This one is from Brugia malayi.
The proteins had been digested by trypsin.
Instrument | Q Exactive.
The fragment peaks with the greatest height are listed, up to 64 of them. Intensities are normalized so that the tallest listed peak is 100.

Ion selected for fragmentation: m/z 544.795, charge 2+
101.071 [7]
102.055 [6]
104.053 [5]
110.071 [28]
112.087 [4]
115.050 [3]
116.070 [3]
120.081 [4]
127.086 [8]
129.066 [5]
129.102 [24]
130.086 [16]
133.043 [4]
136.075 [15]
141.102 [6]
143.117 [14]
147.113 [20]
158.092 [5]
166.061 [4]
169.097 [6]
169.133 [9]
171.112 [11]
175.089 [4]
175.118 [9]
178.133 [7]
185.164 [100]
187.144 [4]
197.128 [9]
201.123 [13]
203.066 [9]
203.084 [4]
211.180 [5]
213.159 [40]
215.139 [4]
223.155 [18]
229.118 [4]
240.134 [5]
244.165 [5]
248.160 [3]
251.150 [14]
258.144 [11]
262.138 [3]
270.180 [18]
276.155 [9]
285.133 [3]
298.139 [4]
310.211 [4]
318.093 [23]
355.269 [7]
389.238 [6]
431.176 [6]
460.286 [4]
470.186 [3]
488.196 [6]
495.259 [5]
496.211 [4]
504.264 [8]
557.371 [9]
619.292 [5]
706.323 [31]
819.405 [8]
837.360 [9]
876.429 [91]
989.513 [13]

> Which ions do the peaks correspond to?
Imm-E = 102.055 | y1-H2O = 129.102 | y1-NH3 = 130.086 | internal LG-CO = 143.117 | y1 = 147.113 | internal LG = 171.112 | a2 = 185.164 | internal IS = 201.123 | internal SD = 203.066 | b2 = 213.159 | internal DL = 229.118 | y2-H2O = 258.144 | b3 = 270.180 | y2 = 276.155 | internal SDD = 318.093 | y3 = 389.238 | internal ISDD = 431.176 | y9 2+ = 495.259 | y4 = 504.264 | y5 = 619.292 | y6 = 706.323 | y7 = 819.405 | y8 = 876.429 | y9 = 989.513

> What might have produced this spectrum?
VLGISDDLEK
Estimated probability: 0.99

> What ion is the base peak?
The ion a2 accounts for m/z 185.164: the first 2 residues (VL), charge 1+, minus CO.

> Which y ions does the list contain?
y1, y2, y3, y4, y5, y6, y7, y8 and y9.